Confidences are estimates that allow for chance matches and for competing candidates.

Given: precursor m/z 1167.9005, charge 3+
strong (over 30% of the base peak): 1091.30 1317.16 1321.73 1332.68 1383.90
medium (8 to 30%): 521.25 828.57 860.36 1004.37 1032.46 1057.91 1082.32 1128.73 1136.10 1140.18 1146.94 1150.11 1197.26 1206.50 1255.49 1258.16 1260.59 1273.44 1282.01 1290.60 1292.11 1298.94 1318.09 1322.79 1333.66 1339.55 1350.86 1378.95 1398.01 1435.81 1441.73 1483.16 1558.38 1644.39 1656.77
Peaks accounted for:
m/z 1032.46: y7
m/z 1332.68: y9
m/z 828.57: y12 2+
m/z 1091.30: y17 2+
m/z 1321.73: y20 2+
m/z 1435.81: y22 2+
m/z 860.36: b5
m/z 1206.50: b7
m/z 1333.66: y9 13C
Candidate: (tmt)-C(cam)LELDC(cam)WDGPNQEPIIYHGYTFTSK(tmt) - highly likely
PTMs: a TMT 6/10/11-plex tag on the N-terminus, carbamidomethylation on C1, carbamidomethylation on C6 and a TMT 6/10/11-plex tag on K25
Monoisotopic mass: 3500.6787 Da
Mass error: +0.3 ppm
Intensity explained: 37%
Cleavages seen: 7 of 24
Protein match: 1-phosphatidylinositol 4,5-bisphosphate phosphodiesterase delta-1 (PLCD1, P51178)
Position in protein: 339-363
Protein's organism: Homo sapiens
Residues whose order the peaks leave open: C1-E3, L4-D5, C6-W7, G9-E13, P14-I16, Y17-H18, G19-K25

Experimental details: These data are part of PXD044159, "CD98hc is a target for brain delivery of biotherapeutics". The biological material was derived from Homo sapiens. Proteins were cut into peptides with trypsin. Peptides were fragmented with CID and the spectra were recorded on Orbitrap Fusion. The fragment scans are low resolution (about ±0.5 m/z).